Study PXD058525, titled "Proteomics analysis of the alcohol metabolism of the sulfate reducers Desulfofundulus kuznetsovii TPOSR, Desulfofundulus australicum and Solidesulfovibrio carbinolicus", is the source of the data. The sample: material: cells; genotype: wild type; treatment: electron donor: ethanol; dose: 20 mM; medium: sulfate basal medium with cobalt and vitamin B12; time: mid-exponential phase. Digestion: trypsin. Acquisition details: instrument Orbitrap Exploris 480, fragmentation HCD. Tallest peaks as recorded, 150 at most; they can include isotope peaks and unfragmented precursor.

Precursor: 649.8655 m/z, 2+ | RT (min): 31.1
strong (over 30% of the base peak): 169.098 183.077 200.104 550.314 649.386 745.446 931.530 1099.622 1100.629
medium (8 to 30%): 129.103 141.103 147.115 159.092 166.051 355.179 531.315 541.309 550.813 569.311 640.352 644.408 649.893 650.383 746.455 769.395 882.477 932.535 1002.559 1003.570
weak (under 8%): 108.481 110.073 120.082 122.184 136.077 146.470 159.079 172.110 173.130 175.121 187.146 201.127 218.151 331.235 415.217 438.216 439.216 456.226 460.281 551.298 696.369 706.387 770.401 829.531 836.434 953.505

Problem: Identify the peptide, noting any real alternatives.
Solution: AQPAWTLAEIAK (99%)

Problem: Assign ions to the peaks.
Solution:
129.10	y1-H2O
141.10	int PA-CO
147.12	y1
159.09	immonium W
169.10	int PA
172.11	a2
183.08	b2-NH3
200.10	b2
201.13	y2-NH3
218.15	y2
331.24	y3
355.18	int PAW
456.23	int PAWT
460.28	y4
531.32	y5
541.31	y10-H2O^2
550.31	y10^2
550.81	y10^2 iso1
569.31	int PAWTL
640.35	int PAWTLA
644.41	y6
745.45	y7
746.46	y7 iso1
931.53	y8
932.54	y8 iso1
1002.56	y9
1003.57	y9 iso1
1099.62	y10
1100.63	y10 iso1

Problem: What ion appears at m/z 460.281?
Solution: m/z 460.281 is due to y4, that is, the last 4 residues (EIAK), charge 1+.

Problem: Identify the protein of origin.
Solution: Flavinylation-associated cytochrome domain-containing protein (C3Y92_02755, A0A4P6HI78, Solidesulfovibrio carbinolicus), residues 248 to 259.

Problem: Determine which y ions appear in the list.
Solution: y1, y2, y3, y4, y5, y6, y7, y8, y9 and y10.

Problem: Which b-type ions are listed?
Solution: b2.